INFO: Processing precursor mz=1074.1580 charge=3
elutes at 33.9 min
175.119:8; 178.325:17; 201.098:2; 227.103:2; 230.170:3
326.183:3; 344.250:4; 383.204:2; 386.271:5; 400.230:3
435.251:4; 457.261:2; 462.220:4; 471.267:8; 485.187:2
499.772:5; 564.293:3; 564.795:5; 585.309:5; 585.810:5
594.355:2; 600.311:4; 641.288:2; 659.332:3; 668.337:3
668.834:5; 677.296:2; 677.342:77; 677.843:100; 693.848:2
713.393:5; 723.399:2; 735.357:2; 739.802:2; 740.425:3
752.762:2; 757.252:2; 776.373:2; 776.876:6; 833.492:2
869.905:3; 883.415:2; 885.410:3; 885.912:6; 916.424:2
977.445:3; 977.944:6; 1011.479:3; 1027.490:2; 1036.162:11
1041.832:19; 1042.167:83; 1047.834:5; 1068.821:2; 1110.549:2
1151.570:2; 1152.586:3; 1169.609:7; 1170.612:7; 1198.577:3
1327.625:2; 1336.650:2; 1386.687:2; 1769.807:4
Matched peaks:
175.119,y(1)
400.230,y(4)
471.267,y(5)
600.311,y(6)
713.393,y(7)
435.251,y(8)²⁺
499.772,y(9)²⁺
564.293,y(10)²⁺
677.342,y(12)²⁺
386.271,b(1)
740.425,b(5)
1169.609,b(10)
585.309,b(10)²⁺
326.183,y(3)-NH3
383.204,y(4)-NH3
1110.549,y(10)-NH3
1336.650,y(12)-NH3
668.337,y(12)-H2O²⁺
668.834,y(12)-NH3²⁺
776.373,y(14)-H3PO4²⁺
977.445,y(18)-H3PO4²⁺
594.355,b(4)-NH3
723.399,b(5)-NH3
1152.586,b(10)-NH3
1769.807,b(16)-H3PO4
885.410,b(16)-H3PO4²⁺
485.187,internal-PEEE
641.288,internal-PEEER
230.170,whole tag
585.810,b(10)²⁺+i
677.843,y(12)²⁺+i
885.912,b(16)-H3PO4²⁺+i
977.944,y(18)-H3PO4²⁺+i
1170.612,b(10)+i
Suggested sequence: (tmt)-RGPAETAAADSEADT(ph)DPEEERIEAGPAR - fairly confident, 85% or (tmt)-RGPAETAAADS(ph)EADTDPEEERIEAGPAR - doubtful, 5%
Mods: a TMT 6/10/11-plex tag on the N-terminus and phosphorylation on T15
Formula: C125[13C]4H208N38[15N]O55P
Calculated mass: 3219.4520 Da
Precursor error: +0.0 ppm
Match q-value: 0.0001
Protein's organism: Mus musculus
Residues the ladder does not order: G2-E5, T6-D10, S11-D16, P17-E18, G25-A27

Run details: The biological source of the sample is Mus musculus. The study asks how the natural compound Corylin delays aging in mice, using proteome, phosphoproteome and lysine acetylome profiling of quadriceps, kidney and liver from male and female mice. Young, aged, and aged Corylin-treated mice are compared, with samples multiplexed by TMT 10-plex labeling alongside a pooled reference channel. These runs are the phosphoproteome part. Sample details: strain: C57BL/6J; material: quadriceps muscle; extract: TiO2 phosphopeptide enrichment (acetyl-lysine flow-through); sex: male; mixed groups: young, aged, aged + Corylin, pooled reference. Proteins were cut into peptides with trypsin. Data were collected on Orbitrap Fusion Lumos.